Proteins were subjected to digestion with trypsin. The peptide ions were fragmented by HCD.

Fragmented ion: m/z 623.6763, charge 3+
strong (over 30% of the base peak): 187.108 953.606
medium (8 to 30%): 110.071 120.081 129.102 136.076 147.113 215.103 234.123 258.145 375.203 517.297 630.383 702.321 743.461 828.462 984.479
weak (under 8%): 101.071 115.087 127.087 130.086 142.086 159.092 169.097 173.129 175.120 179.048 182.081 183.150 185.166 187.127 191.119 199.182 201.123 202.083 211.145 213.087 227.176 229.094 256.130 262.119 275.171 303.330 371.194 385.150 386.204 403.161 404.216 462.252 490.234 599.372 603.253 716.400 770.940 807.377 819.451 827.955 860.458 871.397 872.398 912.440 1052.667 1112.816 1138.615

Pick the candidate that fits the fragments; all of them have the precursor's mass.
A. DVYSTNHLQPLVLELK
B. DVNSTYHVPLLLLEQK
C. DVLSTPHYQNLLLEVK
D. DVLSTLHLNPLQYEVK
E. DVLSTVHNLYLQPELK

The answer is DVNSTYHVPLLLLEQK, option B. Totals of matched b and y ions: 4 for A, 11 for B, 3 for C, 3 for D and 3 for E.

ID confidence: 0.99
Peak assignments: 147.113 y1; 275.171 y2; 404.216 y3; 517.297 y4; 630.383 y5; 743.461 y6; 953.606 y8; 1052.667 y9; 770.940 y13++; 827.955 y14++; 215.103 b2; 129.102 y1-H2O; 130.086 y1-NH3; 258.145 y2-NH3; 386.204 y3-H2O; 819.451 y14-NH3++; 187.108 a2; 183.150 internal PL-CO; 199.182 internal LL-CO; 202.083 internal NS; 211.145 internal PL; 227.176 internal LL; 371.194 internal LEQ; 101.071 Imm-Q; 110.071 Imm-H; 136.076 Imm-Y; 828.462 y14++ iso1